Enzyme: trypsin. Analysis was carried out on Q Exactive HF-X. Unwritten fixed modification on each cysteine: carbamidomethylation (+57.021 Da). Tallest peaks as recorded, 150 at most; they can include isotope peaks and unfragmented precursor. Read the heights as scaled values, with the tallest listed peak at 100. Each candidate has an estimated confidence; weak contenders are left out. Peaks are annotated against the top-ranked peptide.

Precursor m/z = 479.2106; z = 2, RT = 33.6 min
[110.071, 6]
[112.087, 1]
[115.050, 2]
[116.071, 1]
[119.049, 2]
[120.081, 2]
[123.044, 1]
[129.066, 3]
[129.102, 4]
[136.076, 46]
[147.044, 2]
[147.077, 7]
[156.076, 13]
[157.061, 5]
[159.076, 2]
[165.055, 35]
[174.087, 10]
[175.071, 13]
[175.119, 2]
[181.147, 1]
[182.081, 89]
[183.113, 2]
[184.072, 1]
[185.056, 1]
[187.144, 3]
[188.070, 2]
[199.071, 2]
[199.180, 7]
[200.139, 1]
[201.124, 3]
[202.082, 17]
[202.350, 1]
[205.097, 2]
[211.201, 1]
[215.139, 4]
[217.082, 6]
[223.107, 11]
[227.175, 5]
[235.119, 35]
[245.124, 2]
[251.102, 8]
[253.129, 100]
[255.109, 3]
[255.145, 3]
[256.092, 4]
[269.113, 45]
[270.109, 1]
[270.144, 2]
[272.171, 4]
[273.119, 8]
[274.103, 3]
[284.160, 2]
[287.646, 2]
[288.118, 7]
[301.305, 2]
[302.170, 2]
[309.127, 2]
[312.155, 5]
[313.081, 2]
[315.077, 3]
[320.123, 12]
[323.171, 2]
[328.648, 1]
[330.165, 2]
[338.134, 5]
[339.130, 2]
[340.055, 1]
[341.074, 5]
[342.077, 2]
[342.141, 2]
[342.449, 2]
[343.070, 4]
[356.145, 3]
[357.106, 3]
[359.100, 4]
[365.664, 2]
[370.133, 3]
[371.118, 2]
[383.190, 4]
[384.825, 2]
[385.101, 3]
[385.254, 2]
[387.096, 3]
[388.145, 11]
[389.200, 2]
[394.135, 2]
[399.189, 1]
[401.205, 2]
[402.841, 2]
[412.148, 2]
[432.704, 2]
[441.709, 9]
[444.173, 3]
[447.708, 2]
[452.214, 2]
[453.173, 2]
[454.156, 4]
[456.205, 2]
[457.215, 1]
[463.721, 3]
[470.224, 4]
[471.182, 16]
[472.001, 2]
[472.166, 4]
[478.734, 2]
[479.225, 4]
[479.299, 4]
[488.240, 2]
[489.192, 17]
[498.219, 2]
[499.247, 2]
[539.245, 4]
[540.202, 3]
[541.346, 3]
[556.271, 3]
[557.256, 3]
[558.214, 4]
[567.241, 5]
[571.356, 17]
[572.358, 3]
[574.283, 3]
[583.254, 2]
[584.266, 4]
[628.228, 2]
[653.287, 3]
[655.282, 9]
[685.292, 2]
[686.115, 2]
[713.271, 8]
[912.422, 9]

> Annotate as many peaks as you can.
182.081 -> y1; 269.113 -> y2; 356.145 -> y3; 202.082 -> b2; 273.119 -> b3; 388.145 -> b4; 489.192 -> b5; 251.102 -> y2-H2O; 338.134 -> y3-H2O; 184.072 -> b2-H2O; 185.056 -> b2-NH3; 255.109 -> b3-H2O; 256.092 -> b3-NH3; 370.133 -> b4-H2O; 371.118 -> b4-NH3; 471.182 -> b5-H2O; 472.166 -> b5-NH3; 584.266 -> b6-H2O; 174.087 -> a2; 245.124 -> a3; 270.109 -> internal ADT-H2O; 274.103 -> internal SAD; 284.160 -> internal TIS-H2O; 288.118 -> internal ADT; 302.170 -> internal TIS; 312.155 -> internal DTI-H2O; 330.165 -> internal DTI; 389.200 -> internal TISS; 401.205 -> internal ADTI; 136.076 -> Y immonium

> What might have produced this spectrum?
NSADTISSY, 0.99

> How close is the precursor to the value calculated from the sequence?
Theory gives m/z 479.2116; the error is then -2.1 ppm.

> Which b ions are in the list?
b2, b3, b4 and b5.

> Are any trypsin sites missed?
Zero missed sites.